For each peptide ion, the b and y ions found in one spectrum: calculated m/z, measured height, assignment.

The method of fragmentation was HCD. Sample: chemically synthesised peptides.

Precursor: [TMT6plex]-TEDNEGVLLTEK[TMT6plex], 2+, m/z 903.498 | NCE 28
331.218	17	b1
376.276	60	y1
460.260	23	b2
505.318	21	y2
575.287	100	b3
606.366	41	y3
689.330	9	b4
719.450	29	y4
818.373	31	b5
832.534	36	y5
875.394	12	b6
931.603	5	y6
974.463	29	b7
988.624	26	y7
1087.547	19	b8
1117.667	6	y8
1200.631	16	b9
1231.710	36	y9
1301.679	7	b10
1346.736	6	y10
1430.721	10	b11
1475.779	4	y11

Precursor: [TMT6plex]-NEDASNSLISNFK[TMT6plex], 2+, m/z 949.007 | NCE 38
344.213	35	b1
376.276	56	y1
473.256	28	b2
523.344	33	y2
588.283	100	b3
637.387	22	y3
659.320	24	b4
724.419	54	y4
746.352	17	b5
837.503	21	y5
860.395	23	b6
947.427	36	b7
950.587	7	y6
1037.619	8	y7
1060.511	25	b8
1151.662	5	y8
1173.595	16	b9
1238.694	5	y9
1260.627	5	b10
1309.731	10	y10
1374.670	5	b11
1424.758	3	y11
1521.738	2	b12
1553.801	2	y12

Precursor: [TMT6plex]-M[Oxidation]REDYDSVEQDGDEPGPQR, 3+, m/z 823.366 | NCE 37
175.119	16	y1
277.656	6	y5(2+)
303.178	1	y2
389.192	15	b4(2+)
400.230	6	y3
457.252	10	y4
528.237	22	b6(2+)
554.305	100	y5
571.753	10	b7(2+)
621.287	4	b8(2+)
683.347	55	y6
685.808	8	b9(2+)
749.838	2	b10(2+)
777.376	2	b4
798.374	6	y7
807.351	7	b11(2+)
855.396	47	y8
893.375	6	b13(2+)
957.897	2	b14(2+)
970.422	27	y9
1046.446	3	y18(2+)
1055.467	2	b6
1098.481	17	y10
1142.499	3	b7
1227.524	16	y11
1326.592	3	y12
1370.610	1	b9
1413.624	16	y13
1528.651	1	y14
1691.714	4	y15

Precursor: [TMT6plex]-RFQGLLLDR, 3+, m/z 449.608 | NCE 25
175.119	46	y1
193.639	2	b1(2+)
258.661	2	y4(2+)
267.173	1	b2(2+)
290.146	3	y2
331.203	2	b3(2+)
359.714	1	b4(2+)
403.230	9	y3
416.256	4	b5(2+)
472.798	10	b6(2+)
516.314	15	y4
529.340	10	b7(2+)
533.340	3	b2
586.853	100	b8(2+)
629.398	3	y5
686.420	6	y6
814.478	4	y7
831.504	1	b5
944.588	1	b6

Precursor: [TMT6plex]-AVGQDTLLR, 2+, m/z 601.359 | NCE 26
175.119	46	y1
288.203	3	y2
301.207	19	b1
400.276	16	b2
401.287	4	y3
401.725	3	y7(2+)
457.297	3	b3
502.335	96	y4
585.356	6	b4
617.362	3	y5
700.383	100	b5
745.420	3	y6
801.430	17	b6
802.442	21	y7
901.510	22	y8
914.514	31	b7
1027.599	30	b8

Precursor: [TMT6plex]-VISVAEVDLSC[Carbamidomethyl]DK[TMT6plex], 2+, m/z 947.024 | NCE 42
329.239	100	b1
376.276	69	y1
442.323	41	b2
491.303	8	y2
529.355	52	b3
628.423	17	b4
651.333	10	y3
699.460	17	b5
738.365	13	y4
828.503	16	b6
851.449	13	y5
927.571	3	b7
966.476	6	y6
1042.598	9	b8
1065.545	3	y7
1194.587	2	y8
1265.625	3	y9
1451.725	2	y11

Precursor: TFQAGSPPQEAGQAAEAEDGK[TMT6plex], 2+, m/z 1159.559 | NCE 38
249.123	8	b2
376.276	11	y1
377.182	9	b3
433.297	93	y2
448.219	2	b4
505.241	4	b5
548.324	19	y3
677.367	17	y4
748.404	30	y5
815.400	12	y14(2+)
863.926	100	y15(2+)
877.446	18	y6
948.484	25	y7
1019.521	26	y8
1147.579	6	y9
1204.601	22	y10
1275.638	14	y11
1404.680	9	y12
1629.792	6	y14
1726.844	7	y15

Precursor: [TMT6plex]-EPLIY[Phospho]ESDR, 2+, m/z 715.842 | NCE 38
175.119	66	y1
290.146	7	y2
359.213	100	b1
377.178	21	y3
456.266	7	b2
488.213	2	y7(2+)
506.221	5	y4
536.739	5	y8(2+)
569.350	25	b3
682.434	29	b4
749.250	8	y5
862.334	7	y6
925.463	7	b5
975.418	5	y7
1072.471	60	y8
1141.538	1	b7
1256.565	11	b8

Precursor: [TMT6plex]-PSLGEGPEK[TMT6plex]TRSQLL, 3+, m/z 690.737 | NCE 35
414.255	20	b2
527.339	20	b3
537.845	20	y7(2+)
584.361	20	b4
650.893	10	y9(2+)
677.393	30	b9(2+)
679.404	100	y10(2+)
713.403	60	b5
717.425	10	y6
727.916	10	b10(2+)
770.425	20	b6
772.436	30	y12(2+)
828.978	10	y13(2+)
872.494	10	y14(2+)
996.520	10	b8

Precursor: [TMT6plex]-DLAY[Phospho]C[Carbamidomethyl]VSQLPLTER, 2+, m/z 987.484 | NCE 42
175.119	49	y1
304.162	8	y2
345.197	100	b1
405.209	10	y3
458.281	35	b2
518.293	2	y4
529.318	34	b3
615.346	31	y5
728.430	9	y6
772.348	17	b4
856.489	5	y7
932.379	12	b5
943.521	12	y8
1031.447	5	b6
1042.589	3	y9
1118.479	2	b7
1202.620	3	y10
1246.538	4	b8

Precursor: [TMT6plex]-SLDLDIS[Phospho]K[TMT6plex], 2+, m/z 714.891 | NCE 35
317.202	33	b1
376.276	83	y1
430.286	17	b2
545.313	100	b3
658.397	32	b4
773.424	93	b5
886.508	10	b6

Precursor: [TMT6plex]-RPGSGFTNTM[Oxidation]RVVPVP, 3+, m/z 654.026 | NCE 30
116.071	100	y1
193.639	3	b1(2+)
215.139	3	y2
312.192	10	y3
314.192	1	b4(2+)
342.703	3	b5(2+)
386.271	3	b1
416.237	4	b6(2+)
466.761	4	b7(2+)
523.783	7	b8(2+)
574.307	4	b9(2+)
647.824	1	b10(2+)
725.875	3	b11(2+)
775.409	4	b12(2+)
824.943	43	b13(2+)
873.470	1	b14(2+)
914.513	10	y8
923.004	79	b15(2+)

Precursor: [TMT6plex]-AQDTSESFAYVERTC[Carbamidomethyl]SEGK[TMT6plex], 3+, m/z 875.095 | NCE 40
301.207	57	b1
376.276	27	y1
429.266	25	b2
433.297	60	y2
533.779	22	y7(2+)
544.293	100	b3
562.340	16	y3
598.301	3	y8(2+)
645.341	24	b4
647.835	3	y9(2+)
649.372	30	y4
729.366	5	y10(2+)
732.373	16	b5
764.885	6	y11(2+)
809.402	25	y5
838.419	5	y12(2+)
857.418	8	b13(2+)
861.415	42	b6
881.935	18	y13(2+)
910.450	36	y6
946.456	5	y14(2+)
948.447	43	b7
989.973	11	y15(2+)
1031.473	4	b16(2+)
1040.496	36	y16(2+)
1066.551	6	y7
1095.516	25	b8
1095.994	3	b17(2+)
1098.010	9	y17(2+)
1124.505	3	b18(2+)
1162.039	12	y18(2+)
1166.553	45	b9
1195.594	5	y8
1294.662	5	y9
1329.616	13	b10
1428.684	6	b11
1457.726	6	y10
1528.763	6	y11
1557.727	4	b12